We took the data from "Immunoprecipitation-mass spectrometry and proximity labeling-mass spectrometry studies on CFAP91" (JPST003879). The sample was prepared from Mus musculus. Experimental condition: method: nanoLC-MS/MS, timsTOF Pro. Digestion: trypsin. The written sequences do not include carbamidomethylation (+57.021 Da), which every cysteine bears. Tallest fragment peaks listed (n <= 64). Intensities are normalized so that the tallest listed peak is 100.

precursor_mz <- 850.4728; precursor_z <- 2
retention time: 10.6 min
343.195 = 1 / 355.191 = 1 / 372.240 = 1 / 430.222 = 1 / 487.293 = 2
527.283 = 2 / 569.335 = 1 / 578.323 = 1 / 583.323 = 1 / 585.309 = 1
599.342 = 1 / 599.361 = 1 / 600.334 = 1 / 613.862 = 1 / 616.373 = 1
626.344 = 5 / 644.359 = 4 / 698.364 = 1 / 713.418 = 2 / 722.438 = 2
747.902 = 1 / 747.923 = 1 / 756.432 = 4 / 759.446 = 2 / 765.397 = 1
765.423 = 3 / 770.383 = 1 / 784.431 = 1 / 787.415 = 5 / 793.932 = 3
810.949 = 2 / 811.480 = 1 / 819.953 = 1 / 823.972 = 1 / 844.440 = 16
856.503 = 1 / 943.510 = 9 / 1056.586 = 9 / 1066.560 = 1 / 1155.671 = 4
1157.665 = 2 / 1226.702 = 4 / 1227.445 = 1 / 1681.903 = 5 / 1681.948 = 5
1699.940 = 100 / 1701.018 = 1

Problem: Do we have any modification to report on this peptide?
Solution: Nope.

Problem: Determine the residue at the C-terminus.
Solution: R = arginine.

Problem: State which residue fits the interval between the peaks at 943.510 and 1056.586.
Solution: The gap equals 113.076 and corresponds to leucine or isoleucine (L/I), which has a residue mass of 113.084.

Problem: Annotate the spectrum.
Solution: {"487.293": "y_4", "787.415": "y_6 +HY", "844.440": "y_7 +G", "943.510": "y_8 +V", "1056.586": "y_9 +I", "1155.671": "y_10 +V", "1226.702": "y_11 +A", "613.862": "y_11++", "765.423": "y_14++ +TTT", "793.932": "y_15++ +G", "644.359": "b_7", "856.503": "b_9 +IV", "770.383": "y_6-NH3", "756.432": "y_14-H2O++", "355.191": "b_4-H2O", "527.283": "b_6-H2O", "626.344": "b_7-H2O", "1699.940": "p"}

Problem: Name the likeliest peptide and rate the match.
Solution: LGTTTAVIVGHYQLAR (99%)

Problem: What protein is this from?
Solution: Steroid 17-alpha-hydroxylase/17,20 lyase (Cyp17a1, P27786), residues 68 to 83.

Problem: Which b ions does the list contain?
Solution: b7 and b9.

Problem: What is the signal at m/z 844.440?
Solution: Ion y_7 is the peak at m/z 844.440: the last 7 residues (GHYQLAR), charge 1+.

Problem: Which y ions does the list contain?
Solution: y4, y6, y7, y8, y9, y10, y11, y14 and y15.